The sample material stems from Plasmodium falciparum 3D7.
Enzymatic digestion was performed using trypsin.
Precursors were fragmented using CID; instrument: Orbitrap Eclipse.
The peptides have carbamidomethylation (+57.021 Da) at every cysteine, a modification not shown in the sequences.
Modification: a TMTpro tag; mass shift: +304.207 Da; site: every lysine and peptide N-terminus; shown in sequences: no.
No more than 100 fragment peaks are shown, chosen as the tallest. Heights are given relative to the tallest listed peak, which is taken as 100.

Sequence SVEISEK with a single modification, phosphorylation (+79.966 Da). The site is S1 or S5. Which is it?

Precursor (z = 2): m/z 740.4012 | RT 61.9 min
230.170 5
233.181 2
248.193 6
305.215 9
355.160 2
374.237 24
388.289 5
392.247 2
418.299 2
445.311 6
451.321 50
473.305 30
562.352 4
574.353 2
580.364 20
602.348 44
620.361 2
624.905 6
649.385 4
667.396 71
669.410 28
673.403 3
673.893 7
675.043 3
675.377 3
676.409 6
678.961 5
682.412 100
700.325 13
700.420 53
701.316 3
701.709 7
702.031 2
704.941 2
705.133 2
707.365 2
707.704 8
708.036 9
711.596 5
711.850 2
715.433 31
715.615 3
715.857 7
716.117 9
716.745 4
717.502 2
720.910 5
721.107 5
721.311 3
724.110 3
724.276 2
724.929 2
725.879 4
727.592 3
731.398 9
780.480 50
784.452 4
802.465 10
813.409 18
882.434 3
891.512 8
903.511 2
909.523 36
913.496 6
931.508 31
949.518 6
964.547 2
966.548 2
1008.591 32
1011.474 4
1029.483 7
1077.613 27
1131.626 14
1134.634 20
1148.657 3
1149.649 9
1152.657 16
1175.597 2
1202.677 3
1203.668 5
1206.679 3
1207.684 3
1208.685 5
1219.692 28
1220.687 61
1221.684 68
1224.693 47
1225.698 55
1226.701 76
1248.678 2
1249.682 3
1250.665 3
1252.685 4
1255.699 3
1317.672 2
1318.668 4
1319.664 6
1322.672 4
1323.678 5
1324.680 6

ion(s): y3 at 667.396, y4 at 780.480 and y5 at 909.523 | fits: S1 | does not fit: S5. The peptide is S(ph)VEISEK, with the modification on S1.

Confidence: confident, 99%
Fragment assignments: y3 667.396, y1 451.321, y4 780.480, b3-H3PO4 602.348, y5 909.523, y6 1008.591, b6-H3PO4 931.508, b4-H3PO4 715.433, b2-H3PO4 473.305, y2 580.364, b4 813.409, b3 700.325, b5-H3PO4 802.465, whole tag 305.215, precursor-H2O 2+ 731.398, y5-H2O 891.512, b6 1029.483, y3-H2O 649.385, b6-H2O 1011.474, y2-H2O 562.352, b5-H2O 882.434